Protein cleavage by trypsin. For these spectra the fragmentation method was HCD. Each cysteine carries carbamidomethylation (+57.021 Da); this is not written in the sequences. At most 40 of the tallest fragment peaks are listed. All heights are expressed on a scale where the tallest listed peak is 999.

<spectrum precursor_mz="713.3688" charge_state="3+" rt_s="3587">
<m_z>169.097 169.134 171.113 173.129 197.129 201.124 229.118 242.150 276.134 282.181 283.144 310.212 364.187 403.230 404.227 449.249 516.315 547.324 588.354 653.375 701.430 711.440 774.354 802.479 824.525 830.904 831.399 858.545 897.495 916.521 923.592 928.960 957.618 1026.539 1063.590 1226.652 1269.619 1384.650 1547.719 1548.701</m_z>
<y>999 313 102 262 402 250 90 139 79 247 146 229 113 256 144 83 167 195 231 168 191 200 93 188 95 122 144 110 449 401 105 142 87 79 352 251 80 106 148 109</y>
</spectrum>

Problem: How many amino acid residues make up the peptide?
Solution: It contains 19 residues.

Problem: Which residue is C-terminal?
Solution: K, lysine.

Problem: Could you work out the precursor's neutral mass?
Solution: 2137.085 Da, found by subtracting 1.00728 from the m/z and multiplying the difference by 3.

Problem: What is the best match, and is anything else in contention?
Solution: PALPVLYDNEEPFHIGQAK (prob. 0.99)

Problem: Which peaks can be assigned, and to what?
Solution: 169.10 is b2, 169.13 is PV-CO internal, 171.11 is IG internal, 197.13 is PV internal, 201.12 is y2-NH3, 282.18 is b3, 310.21 is LPV internal, 403.23 is y4, 449.25 is y8++, 516.32 is y5, 653.38 is y6, 774.35 is y13++, 830.90 is y14++, 831.40 is y14++ 13C, 897.50 is y8, 928.96 is y16++, 1026.54 is y9, 1269.62 is y11, 1384.65 is y12, 1547.72 is y13